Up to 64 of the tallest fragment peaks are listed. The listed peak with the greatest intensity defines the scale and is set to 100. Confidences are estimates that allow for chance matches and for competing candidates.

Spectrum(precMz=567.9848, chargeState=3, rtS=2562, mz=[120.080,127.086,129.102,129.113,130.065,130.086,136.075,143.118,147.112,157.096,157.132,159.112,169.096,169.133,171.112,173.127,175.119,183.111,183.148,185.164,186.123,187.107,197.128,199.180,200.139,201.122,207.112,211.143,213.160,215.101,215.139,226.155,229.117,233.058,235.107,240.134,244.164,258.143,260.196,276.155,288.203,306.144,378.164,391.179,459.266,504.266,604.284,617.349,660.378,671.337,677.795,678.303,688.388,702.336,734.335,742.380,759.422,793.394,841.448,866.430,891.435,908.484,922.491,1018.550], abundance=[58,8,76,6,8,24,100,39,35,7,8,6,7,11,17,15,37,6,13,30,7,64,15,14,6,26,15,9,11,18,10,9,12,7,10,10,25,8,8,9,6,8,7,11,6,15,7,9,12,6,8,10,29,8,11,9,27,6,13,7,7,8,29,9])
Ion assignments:
136.075: imm Y
129.102: y1-H2O+
147.112: y1+
185.164: a2+
244.164: y2+
130.086: y1-NH3+
213.160: b2+
240.134: int(VGT-H2O)
1018.550: y9+
226.155: y2-H2O+
258.143: int(VGT)
Candidate: VIDVGTVDASKYPLPK
Conf.: 90%
Calculated mass: 1700.9349 Da
Intensity explained: 31%
Bonds covered: 4 of 15
Order not shown by the fragments: V1-I2, D3-V7, D8-L14
Probably mixed in: DVYAAIIDEK/2 at m/z 568.80, with b2+ 215.101, y2+ 276.155, b3+ 378.164, y4+ 504.266, y5+ 617.349, y6+ 688.388, y7+ 759.422, y8+ 922.491

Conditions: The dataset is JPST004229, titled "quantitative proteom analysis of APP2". The sample was obtained from Arabidopsis thaliana. The proteins underwent trypsin digestion. Spectra from Orbitrap Exploris 480, fragmentation method HCD.